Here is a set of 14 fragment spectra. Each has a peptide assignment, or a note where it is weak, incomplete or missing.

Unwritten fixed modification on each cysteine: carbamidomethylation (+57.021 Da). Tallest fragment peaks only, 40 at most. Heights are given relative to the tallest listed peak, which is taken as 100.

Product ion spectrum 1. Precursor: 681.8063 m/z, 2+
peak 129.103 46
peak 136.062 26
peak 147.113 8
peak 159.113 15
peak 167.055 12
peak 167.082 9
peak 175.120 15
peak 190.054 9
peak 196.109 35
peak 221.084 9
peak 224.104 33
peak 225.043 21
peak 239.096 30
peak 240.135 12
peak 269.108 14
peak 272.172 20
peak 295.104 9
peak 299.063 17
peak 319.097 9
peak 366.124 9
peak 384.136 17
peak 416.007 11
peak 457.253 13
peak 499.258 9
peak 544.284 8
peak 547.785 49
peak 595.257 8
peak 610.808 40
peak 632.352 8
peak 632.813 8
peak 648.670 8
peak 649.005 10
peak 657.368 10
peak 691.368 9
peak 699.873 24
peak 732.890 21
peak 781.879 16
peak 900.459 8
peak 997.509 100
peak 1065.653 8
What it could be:
1. TS[+79.9663]PPGGELSPGAGR: high, 85%
2. T[+79.9663]SPPGGELSPGAGR: very low, 15%
Modified residues: phosphorylation on S2; Neutral mass: 1361.598 Da
Fragment assignments for the first candidate:
mz,ion
175.12,y1
457.25,y5
499.26,y11^2+
544.28,y6
547.79,y12^2+
657.37,y7
900.46,y10
997.51,y11

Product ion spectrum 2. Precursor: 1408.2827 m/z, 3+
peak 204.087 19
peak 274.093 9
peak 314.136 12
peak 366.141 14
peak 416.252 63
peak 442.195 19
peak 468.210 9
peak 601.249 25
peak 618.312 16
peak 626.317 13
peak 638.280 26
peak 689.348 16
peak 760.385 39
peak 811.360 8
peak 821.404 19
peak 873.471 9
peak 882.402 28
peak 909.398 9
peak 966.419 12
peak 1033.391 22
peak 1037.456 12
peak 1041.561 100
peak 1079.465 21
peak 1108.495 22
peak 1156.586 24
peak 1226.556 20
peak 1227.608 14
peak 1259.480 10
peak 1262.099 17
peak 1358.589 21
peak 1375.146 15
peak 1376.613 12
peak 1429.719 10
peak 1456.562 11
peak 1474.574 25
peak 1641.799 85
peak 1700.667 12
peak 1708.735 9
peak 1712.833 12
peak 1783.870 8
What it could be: no reliable match
Neutral mass: 4221.826 Da

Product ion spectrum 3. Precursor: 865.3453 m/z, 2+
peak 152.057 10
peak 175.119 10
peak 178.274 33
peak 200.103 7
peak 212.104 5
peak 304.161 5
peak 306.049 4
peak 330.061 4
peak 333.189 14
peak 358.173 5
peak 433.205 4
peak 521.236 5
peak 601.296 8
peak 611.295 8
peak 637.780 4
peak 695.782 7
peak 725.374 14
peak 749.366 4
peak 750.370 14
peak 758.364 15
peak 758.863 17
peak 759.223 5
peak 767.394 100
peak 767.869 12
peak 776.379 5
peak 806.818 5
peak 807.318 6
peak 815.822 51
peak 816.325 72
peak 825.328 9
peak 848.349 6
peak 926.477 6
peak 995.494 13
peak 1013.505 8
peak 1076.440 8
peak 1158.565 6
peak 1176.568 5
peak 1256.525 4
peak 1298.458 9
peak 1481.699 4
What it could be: none found
Neutral mass: 1728.676 Da

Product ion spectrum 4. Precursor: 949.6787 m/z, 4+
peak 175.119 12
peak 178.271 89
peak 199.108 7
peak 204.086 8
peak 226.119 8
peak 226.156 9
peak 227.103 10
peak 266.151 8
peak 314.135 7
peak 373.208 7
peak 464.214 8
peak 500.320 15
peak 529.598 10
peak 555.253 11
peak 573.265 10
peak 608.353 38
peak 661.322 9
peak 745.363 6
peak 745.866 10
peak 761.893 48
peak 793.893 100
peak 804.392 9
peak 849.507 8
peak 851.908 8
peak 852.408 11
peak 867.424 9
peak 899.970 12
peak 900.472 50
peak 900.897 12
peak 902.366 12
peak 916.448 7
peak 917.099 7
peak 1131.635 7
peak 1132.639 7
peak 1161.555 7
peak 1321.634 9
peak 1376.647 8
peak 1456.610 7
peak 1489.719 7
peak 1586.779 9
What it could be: no confident match
Neutral mass: 3794.686 Da

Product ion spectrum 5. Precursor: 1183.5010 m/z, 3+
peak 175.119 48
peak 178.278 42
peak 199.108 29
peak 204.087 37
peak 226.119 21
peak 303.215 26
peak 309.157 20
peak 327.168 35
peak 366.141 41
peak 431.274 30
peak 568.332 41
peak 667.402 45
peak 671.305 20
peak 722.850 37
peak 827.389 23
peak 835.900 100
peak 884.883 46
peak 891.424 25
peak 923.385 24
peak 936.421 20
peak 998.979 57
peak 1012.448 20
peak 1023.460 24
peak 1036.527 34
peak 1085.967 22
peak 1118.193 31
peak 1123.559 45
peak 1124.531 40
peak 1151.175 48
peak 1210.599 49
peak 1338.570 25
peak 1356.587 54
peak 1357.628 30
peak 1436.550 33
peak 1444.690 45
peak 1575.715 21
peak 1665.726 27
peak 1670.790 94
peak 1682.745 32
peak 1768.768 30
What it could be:
1. TNSDS[+79.9663]ALHQSTMTPTQPESFSSGS[+79.9663]QDVHQKR: very low, 35%
2. TNS[+79.9663]DSALHQSTMTPTQPESFSSGS[+79.9663]QDVHQKR: very low, 30%
3. T[+79.9663]NSDSALHQSTMTPTQPESFSSGS[+79.9663]QDVHQKR: very low, 10%
4. another sequence or form: very low, 25%
Neutral mass: 3547.481 Da
Fragment assignments for the first candidate:
mz,ion
175.12,y1
199.11,int. TP
226.12,int. QP
303.22,y2
309.16,int. PTQ-H2O
327.17,int. PTQ
431.27,y3
568.33,y4
667.40,y5
671.31,b7-H3PO4
722.85,y13-H3PO4^2+
835.90,y15-H3PO4^2+
884.88,y15^2+
936.42,b9-H3PO4
998.98,y18-H3PO4^2+
1023.46,b10-H3PO4
1036.53,y9-H3PO4
1123.56,y10-H3PO4
1210.60,y11-H3PO4
1356.59,b13-H3PO4
1436.55,b13-H2O
1444.69,y13-H3PO4
1670.79,y15-H3PO4
1682.75,b16-H3PO4
1768.77,y15

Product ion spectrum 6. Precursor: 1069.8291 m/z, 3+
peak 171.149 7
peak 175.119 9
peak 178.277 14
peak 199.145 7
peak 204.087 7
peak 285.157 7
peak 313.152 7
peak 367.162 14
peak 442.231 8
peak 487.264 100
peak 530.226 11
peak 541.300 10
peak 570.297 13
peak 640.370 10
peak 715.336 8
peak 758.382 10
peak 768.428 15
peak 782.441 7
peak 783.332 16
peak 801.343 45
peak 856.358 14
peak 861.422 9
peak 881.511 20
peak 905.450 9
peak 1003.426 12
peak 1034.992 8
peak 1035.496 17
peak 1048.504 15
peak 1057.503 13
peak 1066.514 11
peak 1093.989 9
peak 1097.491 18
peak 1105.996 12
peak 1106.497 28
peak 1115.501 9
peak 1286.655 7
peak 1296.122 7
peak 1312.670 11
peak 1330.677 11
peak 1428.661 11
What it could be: unidentified
Neutral mass: 3206.465 Da

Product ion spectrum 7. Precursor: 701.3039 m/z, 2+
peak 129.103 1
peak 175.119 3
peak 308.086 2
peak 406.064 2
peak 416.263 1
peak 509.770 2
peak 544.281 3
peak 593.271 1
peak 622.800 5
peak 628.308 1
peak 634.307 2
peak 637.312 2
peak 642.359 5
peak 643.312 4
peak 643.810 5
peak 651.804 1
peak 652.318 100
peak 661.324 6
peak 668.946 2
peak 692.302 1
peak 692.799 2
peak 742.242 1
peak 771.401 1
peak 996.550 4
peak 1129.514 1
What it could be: not identified
Neutral mass: 1400.593 Da

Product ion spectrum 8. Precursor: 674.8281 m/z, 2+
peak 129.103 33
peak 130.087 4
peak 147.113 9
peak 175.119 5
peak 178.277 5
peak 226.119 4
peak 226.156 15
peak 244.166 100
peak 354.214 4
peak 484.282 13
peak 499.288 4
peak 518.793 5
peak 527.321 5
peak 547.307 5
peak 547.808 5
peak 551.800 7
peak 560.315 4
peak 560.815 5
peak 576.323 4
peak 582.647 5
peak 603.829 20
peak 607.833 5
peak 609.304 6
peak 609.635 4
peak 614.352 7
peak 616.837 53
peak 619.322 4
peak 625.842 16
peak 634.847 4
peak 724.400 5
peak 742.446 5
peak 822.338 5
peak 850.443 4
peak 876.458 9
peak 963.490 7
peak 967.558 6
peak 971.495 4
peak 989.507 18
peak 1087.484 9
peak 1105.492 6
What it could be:
1. [+42.0106]-ATS[+79.9663]PQKSPSVPK: high, 95%
Modified residues: acetylation on the N-terminus and phosphorylation on S3; Neutral mass: 1347.642 Da
Fragment assignments:
mz,ion
129.10,y1-H2O
130.09,y1-NH3
147.11,y1
226.12,int. PQ
226.16,y2-H2O
244.17,y2
354.21,int. PQK
484.28,y9^2+
518.79,y10-H3PO4^2+
527.32,y5
609.30,y11-H2O^2+
614.35,y6
625.84,parent-H3PO4^2+
742.45,y7
822.34,b7
967.56,y9
1087.48,b10-H2O
1105.49,b10

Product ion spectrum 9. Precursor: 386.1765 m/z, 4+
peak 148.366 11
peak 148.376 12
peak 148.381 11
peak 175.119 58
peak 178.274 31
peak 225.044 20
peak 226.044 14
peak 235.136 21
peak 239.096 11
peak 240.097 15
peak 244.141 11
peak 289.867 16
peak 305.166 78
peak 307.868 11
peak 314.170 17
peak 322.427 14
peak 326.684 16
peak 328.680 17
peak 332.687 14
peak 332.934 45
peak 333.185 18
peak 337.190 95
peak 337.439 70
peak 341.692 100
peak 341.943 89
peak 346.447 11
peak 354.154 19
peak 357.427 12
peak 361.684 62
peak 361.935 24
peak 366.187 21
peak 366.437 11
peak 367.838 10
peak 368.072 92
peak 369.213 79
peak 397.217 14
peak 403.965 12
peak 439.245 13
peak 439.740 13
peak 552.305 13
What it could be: unknown
Neutral mass: 1540.677 Da

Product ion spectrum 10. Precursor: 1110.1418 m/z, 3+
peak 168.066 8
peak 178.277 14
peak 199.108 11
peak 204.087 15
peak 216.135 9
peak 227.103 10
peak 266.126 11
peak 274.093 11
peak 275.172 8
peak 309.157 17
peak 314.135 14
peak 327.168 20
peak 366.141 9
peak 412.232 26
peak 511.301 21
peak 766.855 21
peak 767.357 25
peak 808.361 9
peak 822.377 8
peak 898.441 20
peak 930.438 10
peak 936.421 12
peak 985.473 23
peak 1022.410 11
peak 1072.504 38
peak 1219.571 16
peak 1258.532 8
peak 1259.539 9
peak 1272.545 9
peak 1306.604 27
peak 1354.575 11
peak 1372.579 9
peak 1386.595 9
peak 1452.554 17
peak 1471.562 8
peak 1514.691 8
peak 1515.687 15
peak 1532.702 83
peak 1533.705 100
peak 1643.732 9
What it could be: not identified
Neutral mass: 3327.404 Da

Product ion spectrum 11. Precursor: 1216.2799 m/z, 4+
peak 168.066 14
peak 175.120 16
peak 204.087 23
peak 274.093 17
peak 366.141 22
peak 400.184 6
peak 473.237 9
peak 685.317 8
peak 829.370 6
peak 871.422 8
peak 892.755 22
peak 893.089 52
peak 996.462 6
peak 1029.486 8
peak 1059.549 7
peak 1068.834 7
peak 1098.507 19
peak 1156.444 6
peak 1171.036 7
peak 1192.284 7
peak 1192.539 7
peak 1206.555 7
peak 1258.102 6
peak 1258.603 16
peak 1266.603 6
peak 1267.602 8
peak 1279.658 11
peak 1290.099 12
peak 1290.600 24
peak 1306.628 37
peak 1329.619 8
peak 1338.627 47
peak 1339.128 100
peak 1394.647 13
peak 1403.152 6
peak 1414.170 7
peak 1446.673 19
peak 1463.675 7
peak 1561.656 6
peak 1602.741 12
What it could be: unknown
Neutral mass: 4861.090 Da

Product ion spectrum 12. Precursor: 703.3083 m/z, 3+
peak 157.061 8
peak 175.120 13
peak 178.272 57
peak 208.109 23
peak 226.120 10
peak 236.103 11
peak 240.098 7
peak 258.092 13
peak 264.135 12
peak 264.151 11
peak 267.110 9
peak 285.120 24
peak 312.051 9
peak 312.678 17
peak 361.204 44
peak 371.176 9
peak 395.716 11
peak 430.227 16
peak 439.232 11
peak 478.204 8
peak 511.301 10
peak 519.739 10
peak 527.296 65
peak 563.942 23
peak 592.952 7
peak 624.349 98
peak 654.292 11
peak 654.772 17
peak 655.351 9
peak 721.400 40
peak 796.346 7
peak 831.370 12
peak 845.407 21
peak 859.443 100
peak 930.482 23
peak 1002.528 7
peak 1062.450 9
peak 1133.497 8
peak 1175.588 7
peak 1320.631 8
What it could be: no reliable match
Neutral mass: 2106.903 Da

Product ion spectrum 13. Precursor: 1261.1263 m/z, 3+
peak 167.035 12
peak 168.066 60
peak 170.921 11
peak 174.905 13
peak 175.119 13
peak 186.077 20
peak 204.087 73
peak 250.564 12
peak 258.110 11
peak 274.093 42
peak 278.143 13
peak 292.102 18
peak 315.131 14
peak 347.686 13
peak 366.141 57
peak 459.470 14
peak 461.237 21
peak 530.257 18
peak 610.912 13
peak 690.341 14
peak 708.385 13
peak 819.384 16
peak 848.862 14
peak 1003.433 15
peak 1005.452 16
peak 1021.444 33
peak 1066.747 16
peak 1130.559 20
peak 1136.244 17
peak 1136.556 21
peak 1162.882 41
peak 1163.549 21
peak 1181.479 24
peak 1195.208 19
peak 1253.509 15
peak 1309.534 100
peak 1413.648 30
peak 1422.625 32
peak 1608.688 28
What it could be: no peptide assigned
Neutral mass: 3780.357 Da

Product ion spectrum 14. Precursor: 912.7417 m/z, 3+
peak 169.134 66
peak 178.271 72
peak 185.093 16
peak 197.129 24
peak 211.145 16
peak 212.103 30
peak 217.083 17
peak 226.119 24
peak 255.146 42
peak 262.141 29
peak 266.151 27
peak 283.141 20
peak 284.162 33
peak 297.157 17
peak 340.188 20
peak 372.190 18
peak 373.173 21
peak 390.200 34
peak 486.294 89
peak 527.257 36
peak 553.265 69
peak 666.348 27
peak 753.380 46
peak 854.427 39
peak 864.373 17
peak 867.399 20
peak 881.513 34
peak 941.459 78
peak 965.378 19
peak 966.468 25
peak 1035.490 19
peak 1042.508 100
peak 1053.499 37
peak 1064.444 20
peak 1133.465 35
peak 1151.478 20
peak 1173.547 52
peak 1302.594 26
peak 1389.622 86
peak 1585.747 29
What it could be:
1. SGKQGS[+79.9663]PDQVSPVSEMTSTSLYQDK: high, 90%
2. S[+79.9663]GKQGSPDQVSPVSEMTSTSLYQDK: very low, 10%
Modified residues: phosphorylation on S6; Neutral mass: 2735.203 Da
Fragment assignments for the first candidate:
mz,ion
169.13,int. PV-CO
185.09,int. SP
197.13,int. PV
217.08,int. SE
255.15,b3-H2O
262.14,y2
266.15,int. VSP-H2O
284.16,int. VSP
372.19,y3-H2O
373.17,y3-NH3
390.20,y3
527.26,b6-H3PO4
553.27,y4
666.35,y5
753.38,y6
854.43,y7
867.40,b9-H3PO4
941.46,y8
965.38,b9
966.47,b10-H3PO4
1042.51,y9
1053.50,b11-H3PO4
1064.44,b10
1133.47,b11-H2O
1151.48,b11
1173.55,y10
1302.59,y11
1389.62,y12
1585.75,y14

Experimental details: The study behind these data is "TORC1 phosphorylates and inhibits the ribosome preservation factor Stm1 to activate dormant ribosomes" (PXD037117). Species in the dataset: Saccharomyces cerevisiae and Homo sapiens. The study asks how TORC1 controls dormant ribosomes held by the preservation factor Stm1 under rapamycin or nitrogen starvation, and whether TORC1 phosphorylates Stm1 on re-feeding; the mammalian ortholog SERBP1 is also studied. Cells lysed in guanidine HCl, reduced, alkylated with chloroacetamide, trypsin digested, C18 desalted, Fe(III)-IMAC phosphopeptide enrichment; EASY-nLC 1200 C18 nanoLC, Orbitrap Fusion Lumos DDA with HCD and Orbitrap MS2. Data acquired on Orbitrap Fusion Lumos.